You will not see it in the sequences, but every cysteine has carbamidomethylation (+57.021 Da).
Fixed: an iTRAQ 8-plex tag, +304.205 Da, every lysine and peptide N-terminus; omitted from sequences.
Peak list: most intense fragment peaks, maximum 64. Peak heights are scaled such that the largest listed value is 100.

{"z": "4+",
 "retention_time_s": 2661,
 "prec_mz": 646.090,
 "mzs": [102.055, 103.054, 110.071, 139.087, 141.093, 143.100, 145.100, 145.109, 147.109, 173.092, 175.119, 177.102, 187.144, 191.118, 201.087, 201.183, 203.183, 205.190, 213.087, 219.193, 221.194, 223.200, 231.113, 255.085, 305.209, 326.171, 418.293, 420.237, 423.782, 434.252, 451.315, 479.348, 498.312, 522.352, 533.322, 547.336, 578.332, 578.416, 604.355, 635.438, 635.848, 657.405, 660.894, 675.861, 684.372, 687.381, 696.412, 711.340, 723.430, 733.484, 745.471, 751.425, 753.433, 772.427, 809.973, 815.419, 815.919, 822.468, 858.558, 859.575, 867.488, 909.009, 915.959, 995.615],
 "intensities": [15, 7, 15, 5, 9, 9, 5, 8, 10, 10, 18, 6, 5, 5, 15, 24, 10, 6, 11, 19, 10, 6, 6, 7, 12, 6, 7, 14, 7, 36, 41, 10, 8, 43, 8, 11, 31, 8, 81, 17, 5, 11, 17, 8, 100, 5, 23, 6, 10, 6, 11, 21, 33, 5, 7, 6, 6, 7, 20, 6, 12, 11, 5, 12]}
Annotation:
ion	m/z
Imm-E	102.055
y1	175.119
b1	434.252
b2	547.336
y9^2	578.332
b3	604.355
y10^2	635.848
y5	657.405
y11-NH3^2	675.861
y11^2	684.372
int(PDNIRD)	711.340
a4	723.430
b4	751.425
y6	772.427
y13^2	815.419
y13^2 iso1	815.919
b5	822.468
Putative peptide: ELGFAEFDPDNIRDILQQR picked at isotope +1
Confidence in the match: good
Modifications: only the fixed ones
Theoretical neutral mass: 2579.3287 Da
Share of listed intensity explained: 40%
Bond coverage: 12 of 18
Protein's organism: Microcystis aeruginosa
Precursor neutral mass: 2580.331 Da (M+1 peak)
Order not shown by the fragments: F7-D8, N11-R13, I15-Q18

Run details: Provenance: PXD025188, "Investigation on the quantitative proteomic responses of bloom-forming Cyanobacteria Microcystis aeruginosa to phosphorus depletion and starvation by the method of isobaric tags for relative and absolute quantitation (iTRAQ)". Origin (species): Microcystis aeruginosa. The sample: strain: FACHB-905; material: cells; medium: BG-11 with varied phosphorus; time: 7 days; mixed conditions: phosphorus 5.4 mg/L (2 replicates), 0.054 mg/L (3 replicates), 0 mg/L (3 replicates); fraction: SCX fraction 9. Cleavage enzyme: trypsin. Instrument: Q Exactive HF (fragmentation by HCD).